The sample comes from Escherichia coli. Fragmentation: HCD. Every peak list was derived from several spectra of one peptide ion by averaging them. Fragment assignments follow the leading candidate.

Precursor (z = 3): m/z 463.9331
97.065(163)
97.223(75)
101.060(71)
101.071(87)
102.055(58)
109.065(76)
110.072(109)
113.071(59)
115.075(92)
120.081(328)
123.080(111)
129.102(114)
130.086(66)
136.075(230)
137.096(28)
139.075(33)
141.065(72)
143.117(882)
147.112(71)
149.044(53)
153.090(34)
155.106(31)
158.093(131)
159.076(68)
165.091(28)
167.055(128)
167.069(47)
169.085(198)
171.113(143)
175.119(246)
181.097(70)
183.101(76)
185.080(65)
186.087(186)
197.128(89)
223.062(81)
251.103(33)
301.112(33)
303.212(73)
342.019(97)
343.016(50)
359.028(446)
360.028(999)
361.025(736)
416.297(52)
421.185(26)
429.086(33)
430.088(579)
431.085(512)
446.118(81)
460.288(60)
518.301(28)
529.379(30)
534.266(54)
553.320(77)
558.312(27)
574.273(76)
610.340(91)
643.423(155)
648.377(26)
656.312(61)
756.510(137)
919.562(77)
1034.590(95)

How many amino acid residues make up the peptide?
12 amino acid residues.

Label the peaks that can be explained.
y1 +R 175.119, y2 +K 303.212, y3 +L 416.297, y4 +L 529.379, y5 +N 643.423, y6 +L 756.510, y7 +Y 919.562, y7^2 460.288, y8 +D 1034.590, y9^2 +A 553.320, y10^2 +N 610.340, b2 +GI 171.113, y1-NH3 158.093, a2 143.117, internal NAD 301.112, imm. Y 136.075

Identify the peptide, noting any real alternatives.
- GINADYLNLLKR, probability 99%

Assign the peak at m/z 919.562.
The peak at m/z 919.562 is y7: the last 7 residues (YLNLLKR), charge 1+.

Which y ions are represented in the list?
y1, y2, y3, y4, y5, y6, y7, y8, y9 and y10.

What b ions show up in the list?
b2.